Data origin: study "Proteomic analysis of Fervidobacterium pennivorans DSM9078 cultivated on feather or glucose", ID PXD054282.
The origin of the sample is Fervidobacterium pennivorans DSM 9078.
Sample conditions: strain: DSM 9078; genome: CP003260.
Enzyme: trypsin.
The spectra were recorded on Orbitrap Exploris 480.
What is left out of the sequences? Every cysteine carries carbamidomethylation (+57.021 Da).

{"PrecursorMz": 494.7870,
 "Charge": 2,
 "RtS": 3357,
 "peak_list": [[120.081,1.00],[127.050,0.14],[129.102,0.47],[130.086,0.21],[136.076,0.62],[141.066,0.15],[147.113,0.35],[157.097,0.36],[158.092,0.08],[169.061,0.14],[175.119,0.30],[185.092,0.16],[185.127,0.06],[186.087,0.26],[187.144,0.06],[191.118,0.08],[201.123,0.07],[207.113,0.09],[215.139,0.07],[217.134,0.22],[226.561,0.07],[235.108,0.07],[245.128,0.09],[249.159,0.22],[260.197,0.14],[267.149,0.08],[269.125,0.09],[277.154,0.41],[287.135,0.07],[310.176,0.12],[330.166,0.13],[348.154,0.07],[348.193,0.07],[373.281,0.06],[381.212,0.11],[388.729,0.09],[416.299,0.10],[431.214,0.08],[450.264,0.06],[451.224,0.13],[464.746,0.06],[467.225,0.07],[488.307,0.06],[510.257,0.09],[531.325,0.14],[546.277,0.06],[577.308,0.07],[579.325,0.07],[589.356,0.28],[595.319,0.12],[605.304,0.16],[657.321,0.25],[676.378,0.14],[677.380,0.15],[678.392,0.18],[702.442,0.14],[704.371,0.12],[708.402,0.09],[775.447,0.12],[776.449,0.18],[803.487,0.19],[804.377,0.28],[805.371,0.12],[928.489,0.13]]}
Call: ANTLTDIIK
Certainty: confident
Modifications: none
Molecular formula: C43H77N11O15
Precursor mass error: -0.6 ppm
Explained intensity: 27%
Bonds covered: 7 of 8
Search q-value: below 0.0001
Source protein: ABC-type Fe3+-hydroxamate transport system, periplasmic component (Ferpe_0795, H9UBL8)
Protein's organism: Fervidobacterium pennivorans
Order not fixed by the main ion series: A1-N2
Annotated peaks: 129.102 (y1-H2O); 130.086 (y1-NH3); 147.113 (y1); 158.092 (a2); 169.061 (b2-NH3); 186.087 (b2); 260.197 (y2); 269.125 (b3-H2O); 287.135 (b3); 330.166 (internal-LTD); 373.281 (y3); 431.214 (internal-TLTD); 450.264 (y8-H2O++); 488.307 (y4); 589.356 (y5); 702.442 (y6); 803.487 (y7)